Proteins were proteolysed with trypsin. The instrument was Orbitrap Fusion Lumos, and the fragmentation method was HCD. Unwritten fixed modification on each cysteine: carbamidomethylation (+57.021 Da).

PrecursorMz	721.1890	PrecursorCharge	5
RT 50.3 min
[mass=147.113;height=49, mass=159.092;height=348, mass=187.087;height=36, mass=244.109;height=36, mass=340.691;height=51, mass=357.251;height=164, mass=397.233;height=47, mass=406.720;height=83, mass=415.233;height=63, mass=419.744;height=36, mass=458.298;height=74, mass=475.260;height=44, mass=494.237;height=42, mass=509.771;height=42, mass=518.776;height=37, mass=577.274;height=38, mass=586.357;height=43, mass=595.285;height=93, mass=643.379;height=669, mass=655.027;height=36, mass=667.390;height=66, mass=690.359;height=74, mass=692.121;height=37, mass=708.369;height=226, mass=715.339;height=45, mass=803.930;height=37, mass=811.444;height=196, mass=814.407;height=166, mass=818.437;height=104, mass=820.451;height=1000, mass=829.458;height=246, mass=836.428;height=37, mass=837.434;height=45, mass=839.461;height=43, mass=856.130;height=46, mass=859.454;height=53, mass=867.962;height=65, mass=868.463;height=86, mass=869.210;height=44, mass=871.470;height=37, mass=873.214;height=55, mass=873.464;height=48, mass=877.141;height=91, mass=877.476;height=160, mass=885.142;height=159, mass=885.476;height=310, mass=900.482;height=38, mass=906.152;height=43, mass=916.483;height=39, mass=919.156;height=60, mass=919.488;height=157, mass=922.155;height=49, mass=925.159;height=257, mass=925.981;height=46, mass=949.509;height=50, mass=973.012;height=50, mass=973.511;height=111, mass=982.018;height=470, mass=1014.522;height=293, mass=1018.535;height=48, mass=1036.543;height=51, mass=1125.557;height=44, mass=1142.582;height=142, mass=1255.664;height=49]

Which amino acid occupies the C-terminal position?
That is lysine (K).

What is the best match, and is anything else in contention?
IDQHTLLQSIVNRTDLDPRVLSNSGWGQTPIK 0.99

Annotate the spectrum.
y(1) 147.113
y(3) 357.251
y(4) 458.298
y(5) 586.357
y(6) 643.379
y(7) 829.458
y(7)++ 415.233
y(9) 973.511
y(15)++ 820.451
y(22)+++ 818.437
y(23)+++ 856.130
y(24)+++ 885.142
b(4) 494.237
b(5) 595.285
b(6) 708.369
b(8) 949.509
b(8)++ 475.260
b(9) 1036.543
b(9)++ 518.776
b(15)++ 867.962
b(17)++ 982.018
b(23)+++ 877.141
b(24)+++ 906.152
b(25)+++ 925.159
y(7)-H2O 811.444
y(7)-NH3++ 406.720
y(8)-H2O 868.463
b(5)-H2O 577.274
b(6)-H2O 690.359
b(9)-H2O 1018.535
b(9)-H2O++ 509.771
b(15)-NH3++ 859.454
b(17)-H2O++ 973.012
int(GW) 244.109
int(PRVLSN) 667.390
Imm-W 159.092
b(23)+++ 13C 877.476
y(24)+++ 13C 885.476

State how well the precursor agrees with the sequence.
Error +2.0 ppm vs. calculated m/z 721.1875.

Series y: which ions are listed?
y1, y3, y4, y5, y6, y7, y9, y15, y22, y23 and y24.